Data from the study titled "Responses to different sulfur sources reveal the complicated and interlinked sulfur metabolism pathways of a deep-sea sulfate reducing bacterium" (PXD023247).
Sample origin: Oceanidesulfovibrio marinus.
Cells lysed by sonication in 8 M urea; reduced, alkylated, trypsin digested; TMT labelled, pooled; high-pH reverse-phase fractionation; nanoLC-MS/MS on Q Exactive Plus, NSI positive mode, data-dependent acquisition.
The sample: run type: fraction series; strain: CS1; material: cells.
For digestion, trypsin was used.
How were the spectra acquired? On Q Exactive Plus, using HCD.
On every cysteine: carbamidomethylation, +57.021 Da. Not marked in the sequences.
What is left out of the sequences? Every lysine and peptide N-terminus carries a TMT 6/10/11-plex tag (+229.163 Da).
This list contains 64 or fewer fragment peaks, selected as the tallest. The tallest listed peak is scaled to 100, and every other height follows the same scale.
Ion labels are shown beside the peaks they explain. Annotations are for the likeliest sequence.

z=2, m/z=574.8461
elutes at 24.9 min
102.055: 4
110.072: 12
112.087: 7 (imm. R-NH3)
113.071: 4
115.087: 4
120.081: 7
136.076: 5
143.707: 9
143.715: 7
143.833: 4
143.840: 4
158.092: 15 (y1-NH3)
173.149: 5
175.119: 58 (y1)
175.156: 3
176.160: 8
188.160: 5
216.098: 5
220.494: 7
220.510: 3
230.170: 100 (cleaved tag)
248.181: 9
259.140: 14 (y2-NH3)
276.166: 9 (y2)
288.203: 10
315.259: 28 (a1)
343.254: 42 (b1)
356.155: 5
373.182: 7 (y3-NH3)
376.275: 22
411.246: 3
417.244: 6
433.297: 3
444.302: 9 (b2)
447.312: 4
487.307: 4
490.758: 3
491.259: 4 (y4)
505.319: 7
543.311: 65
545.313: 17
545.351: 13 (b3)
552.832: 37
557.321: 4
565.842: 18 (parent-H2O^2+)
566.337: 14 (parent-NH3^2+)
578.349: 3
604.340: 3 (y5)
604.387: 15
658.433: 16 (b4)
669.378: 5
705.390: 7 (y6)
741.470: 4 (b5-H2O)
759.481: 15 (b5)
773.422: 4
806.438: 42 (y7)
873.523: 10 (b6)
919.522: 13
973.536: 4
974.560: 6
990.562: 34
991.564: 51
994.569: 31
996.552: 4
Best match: ITTLTNTR
Confidence: near certain
Alternatives: nothing close
Monoisotopic mass: 1147.6764 Da
Explained intensity: 48%
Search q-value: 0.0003
Organism: Oceanidesulfovibrio marinus
Order not shown by the fragments: none